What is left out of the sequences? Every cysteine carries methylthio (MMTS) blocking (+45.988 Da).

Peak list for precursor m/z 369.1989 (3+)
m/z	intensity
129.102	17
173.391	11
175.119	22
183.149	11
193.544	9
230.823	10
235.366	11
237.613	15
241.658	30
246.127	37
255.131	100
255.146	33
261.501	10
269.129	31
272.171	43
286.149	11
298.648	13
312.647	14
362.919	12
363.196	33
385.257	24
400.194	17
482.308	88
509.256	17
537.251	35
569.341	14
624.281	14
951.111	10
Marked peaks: 175.119 y1, 241.658 y4²⁺, 255.146 y2-NH3, 269.129 b4²⁺, 272.171 y2, 286.149 b2, 312.647 b5²⁺, 363.196 precursor-H2O³⁺, 385.257 y3, 400.194 b3, 482.308 y4, 509.256 a4, 537.251 b4, 569.341 y5, 624.281 b5
Hits:
1. ERNHSPLPR [99%]
Modifications: none
Calculated mass: 1104.5788 Da
Precursor mass error: -3.6 ppm
Bonds covered: 7 of 8
Precursor neutral mass: 1104.575 Da

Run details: This sample is of Marchantia polymorpha origin. The enzyme used for digestion was trypsin. For these measurements the instrument was Orbitrap Exploris 480 and fragmentation was done by HCD.